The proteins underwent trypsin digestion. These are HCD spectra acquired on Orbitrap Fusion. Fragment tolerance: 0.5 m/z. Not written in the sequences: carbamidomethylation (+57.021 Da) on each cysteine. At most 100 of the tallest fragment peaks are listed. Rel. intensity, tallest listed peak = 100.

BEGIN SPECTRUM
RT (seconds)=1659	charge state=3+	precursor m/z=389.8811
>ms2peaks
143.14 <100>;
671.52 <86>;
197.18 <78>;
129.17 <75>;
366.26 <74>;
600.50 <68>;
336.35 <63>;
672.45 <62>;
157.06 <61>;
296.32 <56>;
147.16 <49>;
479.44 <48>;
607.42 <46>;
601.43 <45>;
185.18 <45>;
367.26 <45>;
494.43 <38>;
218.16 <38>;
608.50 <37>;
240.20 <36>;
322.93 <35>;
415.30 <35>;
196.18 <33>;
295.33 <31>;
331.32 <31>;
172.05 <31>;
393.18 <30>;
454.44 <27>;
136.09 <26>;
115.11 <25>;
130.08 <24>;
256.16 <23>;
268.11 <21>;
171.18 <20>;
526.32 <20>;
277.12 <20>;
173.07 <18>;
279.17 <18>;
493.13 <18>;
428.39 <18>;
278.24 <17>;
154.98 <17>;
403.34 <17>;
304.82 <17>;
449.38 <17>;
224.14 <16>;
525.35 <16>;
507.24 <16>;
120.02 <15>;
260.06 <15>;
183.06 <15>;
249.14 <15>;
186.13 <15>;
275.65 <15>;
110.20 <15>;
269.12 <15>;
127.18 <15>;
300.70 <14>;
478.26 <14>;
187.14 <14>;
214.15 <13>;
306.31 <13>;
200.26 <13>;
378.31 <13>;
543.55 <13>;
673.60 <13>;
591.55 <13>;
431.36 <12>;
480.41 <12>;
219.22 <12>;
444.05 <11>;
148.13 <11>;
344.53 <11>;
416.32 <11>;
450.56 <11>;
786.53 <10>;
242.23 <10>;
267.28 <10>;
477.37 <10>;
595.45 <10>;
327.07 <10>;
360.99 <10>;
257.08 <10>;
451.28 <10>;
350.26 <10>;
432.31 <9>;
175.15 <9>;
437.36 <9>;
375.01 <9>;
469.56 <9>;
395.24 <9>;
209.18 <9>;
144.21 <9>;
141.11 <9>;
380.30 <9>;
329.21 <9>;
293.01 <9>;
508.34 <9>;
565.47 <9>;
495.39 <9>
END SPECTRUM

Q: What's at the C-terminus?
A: The residue is lysine (K).

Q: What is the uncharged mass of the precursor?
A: The m/z less the proton mass (1.00728), all multiplied by 3, is 1166.621 Da.

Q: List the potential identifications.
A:
#1 QLAALAGQHMK - 0.99

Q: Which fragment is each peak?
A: imm(H) (110.20); y1-H2O (129.17); y1 (147.16); b2 (242.23); y6++ (336.35); y3 (415.30); y3 isotope (416.32); y8++ (428.39); y4 (543.55); y5 (600.50); y6 (671.52)

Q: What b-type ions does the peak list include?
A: b2.

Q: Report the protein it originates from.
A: NAD-dependent succinate-semialdehyde dehydrogenase (KEC54_23575, A0AAX3WCX7), residues 234 to 244 (not unique: other genes encoding it, 2).

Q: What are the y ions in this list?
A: y1, y3, y4, y5, y6 and y8.

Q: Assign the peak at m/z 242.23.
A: m/z 242.23 = b2; the first 2 residues (QL), charge 1+.